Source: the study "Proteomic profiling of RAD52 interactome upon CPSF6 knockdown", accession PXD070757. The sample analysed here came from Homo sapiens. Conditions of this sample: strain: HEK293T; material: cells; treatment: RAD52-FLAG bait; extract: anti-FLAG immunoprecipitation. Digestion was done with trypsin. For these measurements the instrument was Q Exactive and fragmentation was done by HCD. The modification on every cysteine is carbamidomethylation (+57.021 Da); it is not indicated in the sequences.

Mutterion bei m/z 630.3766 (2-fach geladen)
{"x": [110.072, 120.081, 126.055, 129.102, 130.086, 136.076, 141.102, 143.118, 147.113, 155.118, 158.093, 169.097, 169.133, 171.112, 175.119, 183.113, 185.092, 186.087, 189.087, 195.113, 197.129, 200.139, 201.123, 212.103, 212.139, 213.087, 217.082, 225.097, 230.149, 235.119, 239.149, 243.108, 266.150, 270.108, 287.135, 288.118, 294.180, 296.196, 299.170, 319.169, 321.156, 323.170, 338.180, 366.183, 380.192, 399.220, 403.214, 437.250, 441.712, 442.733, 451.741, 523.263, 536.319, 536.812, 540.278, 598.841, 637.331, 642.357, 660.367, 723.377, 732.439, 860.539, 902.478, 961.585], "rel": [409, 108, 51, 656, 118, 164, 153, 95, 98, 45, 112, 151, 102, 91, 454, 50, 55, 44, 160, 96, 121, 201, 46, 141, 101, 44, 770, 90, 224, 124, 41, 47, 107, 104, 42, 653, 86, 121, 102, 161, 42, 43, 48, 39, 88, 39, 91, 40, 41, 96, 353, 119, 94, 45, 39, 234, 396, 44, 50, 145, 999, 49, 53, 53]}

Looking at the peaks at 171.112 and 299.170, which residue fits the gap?
The gap equals 128.058 and corresponds to glutamine (Q), which has a residue mass of 128.059.

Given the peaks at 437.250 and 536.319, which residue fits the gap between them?
Gap: 99.069 | Match: valine (V) | Residue mass: 99.068

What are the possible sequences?
  IGQTKPVVVYR, 99%

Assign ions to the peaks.
- Imm-Y, 136.076
- a2, 143.118
- y1-NH3, 158.093
- b2, 171.112
- y1, 175.119
- internal GQT, 287.135
- internal PVV, 296.196
- b3, 299.170
- y2-NH3, 321.156
- y2, 338.180
- y3, 437.250
- y4, 536.319
- y9-NH3^2, 536.812
- y6, 732.439
- y7, 860.539
- y8, 961.585

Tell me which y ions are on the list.
y1, y2, y3, y4, y6, y7 and y8.